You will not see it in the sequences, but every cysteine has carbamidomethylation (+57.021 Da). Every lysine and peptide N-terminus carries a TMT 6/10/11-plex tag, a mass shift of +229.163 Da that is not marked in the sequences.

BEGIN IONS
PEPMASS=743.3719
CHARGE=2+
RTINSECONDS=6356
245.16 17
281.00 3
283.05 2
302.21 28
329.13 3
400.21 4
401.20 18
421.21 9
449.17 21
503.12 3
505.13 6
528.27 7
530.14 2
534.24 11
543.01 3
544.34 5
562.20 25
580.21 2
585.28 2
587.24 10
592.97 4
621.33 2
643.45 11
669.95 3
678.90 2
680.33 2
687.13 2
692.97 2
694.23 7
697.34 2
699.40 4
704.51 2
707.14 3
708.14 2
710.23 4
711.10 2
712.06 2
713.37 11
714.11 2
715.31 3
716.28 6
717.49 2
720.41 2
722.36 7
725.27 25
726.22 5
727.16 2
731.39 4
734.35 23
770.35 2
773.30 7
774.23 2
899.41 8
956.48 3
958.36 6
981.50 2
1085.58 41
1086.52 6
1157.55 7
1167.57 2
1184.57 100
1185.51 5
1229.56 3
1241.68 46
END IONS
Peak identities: y2 (245.16) | y3 (302.21) | b1 (329.13) | b2 (400.21) | y4 (401.20) | b3 (528.27) | y5 (530.14) | b4 (585.28) | y6 (587.24) | b5 (713.37) | y7 (716.28) | precursor-H2O++ (734.35) | y8 (773.30) | y8 M+1 (774.23) | b7 (899.41) | b8 (956.48) | y10 (958.36) | b9 (1085.58) | y12 (1157.55) | b10-NH3 (1167.57) | b10 (1184.57) | b10 M+1 (1185.51) | b11 (1241.68)
First choice: VAQGQGEGEVGPE
P(correct): 99%
Competing matches: nothing close
Calculated monoisotopic mass: 1484.7310 Da; Share of listed intensity explained: 63%; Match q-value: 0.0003; Peptide ends: one end was not made by the enzyme

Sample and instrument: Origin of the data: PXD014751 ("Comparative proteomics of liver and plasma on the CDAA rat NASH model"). This one is from Rattus norvegicus. Liver homogenised, or plasma depleted of six abundant proteins; SDS denaturation, TCEP/iodoacetamide, acetone precipitation, trypsin/LysC digest, TMT labelling, high-pH reversed-phase fractionation into 8 fractions; nanoLC C18 75 cm, Orbitrap Fusion Lumos SPS-MS3. Recorded for this sample: strain: Han Wistar (RjHan:WI); time: 12 weeks on diet; diet: CDAA and CSAA animals mixed in one TMT plex. Protease for the digest: trypsin. Spectra were recorded on Orbitrap Fusion Lumos using CID fragmentation. The fragment scans are low resolution (about ±0.5 m/z).